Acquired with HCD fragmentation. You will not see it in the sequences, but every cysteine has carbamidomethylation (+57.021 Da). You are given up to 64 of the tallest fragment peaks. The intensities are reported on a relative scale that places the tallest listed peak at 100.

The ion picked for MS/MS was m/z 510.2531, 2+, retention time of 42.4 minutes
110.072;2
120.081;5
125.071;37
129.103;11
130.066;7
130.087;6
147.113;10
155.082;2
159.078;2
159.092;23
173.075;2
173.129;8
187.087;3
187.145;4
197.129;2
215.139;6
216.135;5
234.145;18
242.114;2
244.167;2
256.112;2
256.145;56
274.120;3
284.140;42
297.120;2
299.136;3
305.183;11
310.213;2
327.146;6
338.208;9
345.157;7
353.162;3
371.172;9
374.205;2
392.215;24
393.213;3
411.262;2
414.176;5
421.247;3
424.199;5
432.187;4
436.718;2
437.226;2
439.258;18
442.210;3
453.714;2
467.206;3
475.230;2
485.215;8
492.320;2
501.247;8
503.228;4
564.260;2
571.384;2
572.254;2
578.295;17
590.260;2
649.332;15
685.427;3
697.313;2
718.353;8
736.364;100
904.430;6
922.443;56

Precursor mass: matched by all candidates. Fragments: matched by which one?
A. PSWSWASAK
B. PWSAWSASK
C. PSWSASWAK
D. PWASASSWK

B (PWSAWSASK). How many b and y ions match? 5 for A, 11 for B, 4 for C and 6 for D.

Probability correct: 99%
Fragment ions:
736.364,y7
256.145,a2
922.443,y8
284.140,b2
392.215,y4
159.092,imm(W)
234.145,y2
578.295,y5
649.332,y6
129.103,y1-18
305.183,y3
147.113,y1
371.172,b3
501.247,precursor-18(2+)
718.353,y7-18
345.157,WSA internal
327.146,WSA-18 internal
904.430,y8-18
130.087,y1-17
216.135,y2-18
424.199,b4-18
432.187,SAWS internal
442.210,b4
353.162,b3-18
274.120,WS internal
697.313,b6-18
159.078,SA internal
374.205,y4-18